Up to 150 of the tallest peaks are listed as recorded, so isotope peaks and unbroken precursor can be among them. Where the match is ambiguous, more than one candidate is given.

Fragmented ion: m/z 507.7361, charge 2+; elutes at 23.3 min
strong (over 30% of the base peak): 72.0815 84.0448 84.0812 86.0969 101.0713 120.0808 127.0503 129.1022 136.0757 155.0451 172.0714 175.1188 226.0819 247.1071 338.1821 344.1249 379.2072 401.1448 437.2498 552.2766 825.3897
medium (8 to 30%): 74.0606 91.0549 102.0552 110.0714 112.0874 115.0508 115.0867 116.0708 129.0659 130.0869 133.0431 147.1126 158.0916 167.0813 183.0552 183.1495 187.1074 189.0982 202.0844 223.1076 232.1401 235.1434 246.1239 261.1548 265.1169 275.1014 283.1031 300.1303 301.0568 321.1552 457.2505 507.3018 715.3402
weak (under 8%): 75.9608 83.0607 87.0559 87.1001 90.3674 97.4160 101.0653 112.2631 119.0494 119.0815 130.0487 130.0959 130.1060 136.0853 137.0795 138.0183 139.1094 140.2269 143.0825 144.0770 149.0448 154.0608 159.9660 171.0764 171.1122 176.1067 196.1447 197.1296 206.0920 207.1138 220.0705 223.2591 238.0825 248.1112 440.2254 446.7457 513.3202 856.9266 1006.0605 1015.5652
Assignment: GNQYDVYR
Match probability: 99%
Modified residues: none; Precursor error: +1.0 ppm; Matched intensity: 45%; Bonds covered: 6 of 7; Residues whose order the peaks leave open: G1-N2
Matched peaks:
Imm-Y: 136.0757
Imm-Q: 101.0713
Imm-Q-NH3: 84.0448
y4: 552.2766
y1: 175.1188
y3: 437.2498
y2: 338.1821
b2-NH3: 155.0451
b2: 172.0714
y6-H2O: 825.3897
Imm-V: 72.0815
y1-NH3: 158.0916
b3-NH3: 283.1031
y2-NH3: 321.1552
b3: 300.1303
Imm-R-NH3: 112.0874
y5: 715.3402
Imm-Y isotope: 137.0795
Imm-N: 87.0559
b2-H2O: 154.0608
a2: 144.0770

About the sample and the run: Taxonomy: Priestia megaterium NBRC 15308 = ATCC 14581. Proteomic analysis of Priestia megaterium cells on a Q Exactive mass spectrometer. Sample conditions: strain: NBRC 15308 (ATCC 14581). Proteins were digested with trypsin. The spectra were recorded on Q Exactive.